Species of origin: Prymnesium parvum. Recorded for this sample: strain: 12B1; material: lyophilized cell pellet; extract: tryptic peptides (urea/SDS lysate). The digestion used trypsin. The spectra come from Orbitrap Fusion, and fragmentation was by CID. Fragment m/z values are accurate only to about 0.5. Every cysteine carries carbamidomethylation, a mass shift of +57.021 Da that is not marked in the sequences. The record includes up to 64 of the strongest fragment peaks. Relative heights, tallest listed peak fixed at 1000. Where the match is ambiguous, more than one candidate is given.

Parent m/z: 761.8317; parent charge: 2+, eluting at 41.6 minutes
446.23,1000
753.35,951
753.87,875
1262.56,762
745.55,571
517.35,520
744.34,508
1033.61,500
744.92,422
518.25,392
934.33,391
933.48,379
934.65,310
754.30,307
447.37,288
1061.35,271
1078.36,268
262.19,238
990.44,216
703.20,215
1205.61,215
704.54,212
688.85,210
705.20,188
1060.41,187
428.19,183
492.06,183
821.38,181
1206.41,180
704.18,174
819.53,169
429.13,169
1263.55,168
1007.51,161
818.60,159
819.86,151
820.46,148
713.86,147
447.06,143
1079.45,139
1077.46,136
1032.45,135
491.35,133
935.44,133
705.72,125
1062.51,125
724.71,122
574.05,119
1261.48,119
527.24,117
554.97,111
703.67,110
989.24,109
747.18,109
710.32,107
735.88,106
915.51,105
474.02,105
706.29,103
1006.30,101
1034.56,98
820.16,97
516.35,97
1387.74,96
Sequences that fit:
1) FNGGDVDDGEAPTTK (0.99)
Theoretical neutral mass: 1521.6583 Da
Matched intensity: 27%
Bonds covered: 7 of 14
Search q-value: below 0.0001
Species: Prymnesium parvum
Peaks accounted for: 446.23 (y4), 517.35 (y5), 933.48 (y9), 262.19 (b2), 703.20 (y7), 705.20 (b7), 1060.41 (b11-NH3), 428.19 (y4-H2O), 818.60 (y8), 447.06 (y4 M+1), 1077.46 (b11), 1032.45 (y10), 491.35 (b5), 1261.48 (y13), 915.51 (y9-H2O), 474.02 (b5-NH3), 1006.30 (b10), 820.16 (b8)